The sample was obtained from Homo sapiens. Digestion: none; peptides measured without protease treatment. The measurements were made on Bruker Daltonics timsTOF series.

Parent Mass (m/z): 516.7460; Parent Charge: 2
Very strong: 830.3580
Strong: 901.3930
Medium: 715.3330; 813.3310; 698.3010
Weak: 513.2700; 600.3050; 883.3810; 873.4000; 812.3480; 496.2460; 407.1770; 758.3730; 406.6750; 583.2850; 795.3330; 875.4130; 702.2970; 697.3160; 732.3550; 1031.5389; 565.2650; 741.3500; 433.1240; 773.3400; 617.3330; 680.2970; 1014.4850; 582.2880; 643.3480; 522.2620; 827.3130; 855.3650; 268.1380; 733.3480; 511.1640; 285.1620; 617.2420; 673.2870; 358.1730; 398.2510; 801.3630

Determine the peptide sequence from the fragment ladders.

Precursor neutral mass is 1031.477 Da (m/z 516.7460, charge state 2+).

Start at 1.007 (a proton) and follow the b series from the N-terminus:
b2 285.1620: +284.1547 = maybe Q + R; order not shown
b3 398.2510: +113.0890 = L/I
b4 513.2700: +115.0190 = D
b5 600.3050: +87.0350 = S
b6 715.3330: +115.0280 = D
b7 830.3580: +115.0250 = D
b8 901.3930: +71.0350 = A
Last b -> MH+ - H2O (whole peptide): 113.08 = L/I

Together the steps give [284.1547 Da]LDSDDAL, with each open stretch written as its mass. Each L may be isoleucine.

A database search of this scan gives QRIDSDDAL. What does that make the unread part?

284.1547 Da is QR, whose residues add up to 284.160.
Whole peptide: calculated 1031.488 Da, measured 1031.477.

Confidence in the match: 0.99
Identified fragments:
b2: 285.1620
b3: 398.2510
b4: 513.2700
b5: 600.3050
b6: 715.3330
b6^2+: 358.1730
b7: 830.3580
b8: 901.3930
y6-H2O: 617.2420
b2-NH3: 268.1380
b4-NH3: 496.2460
b5-H2O: 582.2880
b5-NH3: 583.2850
b6-H2O: 697.3160
b6-NH3: 698.3010
b7-H2O: 812.3480
b7-NH3: 813.3310
b7-H2O^2+: 406.6750
b7-NH3^2+: 407.1770
b8-H2O: 883.3810
a8: 873.4000